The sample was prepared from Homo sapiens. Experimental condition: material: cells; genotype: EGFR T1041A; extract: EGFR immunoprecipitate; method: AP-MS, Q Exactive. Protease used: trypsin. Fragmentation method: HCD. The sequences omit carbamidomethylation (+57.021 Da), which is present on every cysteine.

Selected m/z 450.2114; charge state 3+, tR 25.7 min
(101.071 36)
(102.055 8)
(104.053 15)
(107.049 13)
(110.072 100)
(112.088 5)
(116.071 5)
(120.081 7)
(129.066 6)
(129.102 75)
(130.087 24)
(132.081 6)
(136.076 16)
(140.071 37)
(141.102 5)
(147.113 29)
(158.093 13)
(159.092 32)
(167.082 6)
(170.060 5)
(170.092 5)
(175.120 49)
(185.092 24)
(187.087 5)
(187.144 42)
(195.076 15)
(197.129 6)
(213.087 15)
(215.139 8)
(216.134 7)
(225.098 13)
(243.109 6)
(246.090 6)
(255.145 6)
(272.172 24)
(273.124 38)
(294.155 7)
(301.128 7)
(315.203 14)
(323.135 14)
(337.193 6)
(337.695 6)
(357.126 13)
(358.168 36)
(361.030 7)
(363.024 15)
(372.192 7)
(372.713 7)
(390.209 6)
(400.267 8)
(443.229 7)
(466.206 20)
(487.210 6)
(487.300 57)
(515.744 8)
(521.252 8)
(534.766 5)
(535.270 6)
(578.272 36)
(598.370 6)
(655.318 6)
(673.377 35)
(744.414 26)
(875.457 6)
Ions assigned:
ion	m/z
y1+ +R	175.12
y2+ +P	272.17
y3+ +K	400.27
y4+ +S	487.30
y5+ +W	673.38
y5++	337.19
y6+ +A	744.41
y6++	372.71
y7+ +M	875.46
y1-NH3+	158.09
y2-NH3+	255.15
b2-H2O+	213.09
a1+	102.06
immonium Q	101.07
immonium M	104.05
immonium R-NH3	112.09
immonium W	159.09
Sequence: ETQN[+0.9840]MAWSKPR
Confidence in the match: possible
Other candidates: ETQ[+0.9840]NMAWSKPR (unlikely); ETQNMAWSKPR isolated at M+1 (unlikely)
Source protein: Mitochondrial import inner membrane translocase subunit Tim23 (TIMM23, O14925)
Location: 102-112
Protein's organism: Homo sapiens
Neutral mass: 1347.612 Da